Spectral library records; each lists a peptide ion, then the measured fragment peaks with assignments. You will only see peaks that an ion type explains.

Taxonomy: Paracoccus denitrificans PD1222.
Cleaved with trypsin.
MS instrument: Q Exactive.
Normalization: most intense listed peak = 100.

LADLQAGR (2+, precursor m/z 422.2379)
86.097 (100) (Imm-L/I)
157.134 (24) (a2)
659.347 (21) (y6)
185.129 (12) (b2)
730.385 (10) (y7)
544.320 (10) (y5)
431.237 (7) (y4)
300.155 (7) (b3)
201.124 (6) (int(DL-28))
303.178 (6) (y3)
175.119 (5) (y1)
101.071 (2) (Imm-Q)
232.140 (2) (y2)
84.045 (1) (Imm-Q-17)
229.118 (1) (int(DL))
158.093 (1) (y1-17)
414.211 (1) (y4-17)
357.178 (1) (int(DLQ))
Conf.: almost certain, 99%